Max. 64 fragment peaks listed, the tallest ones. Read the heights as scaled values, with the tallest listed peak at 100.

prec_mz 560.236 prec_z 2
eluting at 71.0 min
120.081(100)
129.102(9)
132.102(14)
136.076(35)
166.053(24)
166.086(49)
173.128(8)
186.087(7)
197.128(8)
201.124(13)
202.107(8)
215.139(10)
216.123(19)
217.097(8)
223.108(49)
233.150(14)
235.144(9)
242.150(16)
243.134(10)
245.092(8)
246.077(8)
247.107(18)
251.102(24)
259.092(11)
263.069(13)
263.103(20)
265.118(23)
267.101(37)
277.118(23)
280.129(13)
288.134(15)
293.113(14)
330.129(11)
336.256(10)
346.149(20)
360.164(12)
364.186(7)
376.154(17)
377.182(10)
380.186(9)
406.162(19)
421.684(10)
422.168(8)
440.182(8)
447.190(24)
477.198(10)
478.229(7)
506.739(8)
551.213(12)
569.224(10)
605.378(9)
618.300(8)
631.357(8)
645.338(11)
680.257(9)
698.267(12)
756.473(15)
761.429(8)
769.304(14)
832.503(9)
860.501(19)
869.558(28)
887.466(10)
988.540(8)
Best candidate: EYFEEAANF
Confidence in the match: high
Molecular formula: C52H66N10O18 | Matched intensity: 36% | From protein: Bile acid-CoA:amino acid N-acyltransferase (BAAT, Q14032) | Residues: 209-217 | Organism: Homo sapiens
Assigned peaks: y1 (166.086); y2 (280.129); b2 (293.113); b3 (440.182); b4 (569.224); b5 (698.267); b6 (769.304); y2-NH3 (263.103); b3-H2O (422.168); b4-H2O (551.213); b5-H2O (680.257); a2 (265.118); internal-EEA (330.129); internal-FEE (406.162); internal-FEEA (477.198); immonium F (120.081); immonium Y (136.076)
Likely interfering peptide: SYIQRLVQI, 2+, precursor 560.33. Ions: y1 (132.102); b2 (251.102); b3 (364.186); y6 (756.473); b6 (761.429); b7 (860.501); y7 (869.558)

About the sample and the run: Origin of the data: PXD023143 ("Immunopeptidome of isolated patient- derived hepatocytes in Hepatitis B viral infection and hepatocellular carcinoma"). The sample analysed here came from Homo sapiens. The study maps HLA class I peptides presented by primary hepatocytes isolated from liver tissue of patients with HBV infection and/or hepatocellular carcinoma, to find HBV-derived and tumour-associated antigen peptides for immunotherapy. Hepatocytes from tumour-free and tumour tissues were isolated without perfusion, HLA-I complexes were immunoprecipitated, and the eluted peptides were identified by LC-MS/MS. Conditions of this sample: extract: HLA-I bound peptides (immunoprecipitation). The peptides were measured without protease digestion. Note that the data were acquired on Orbitrap Fusion Lumos with HCD fragmentation.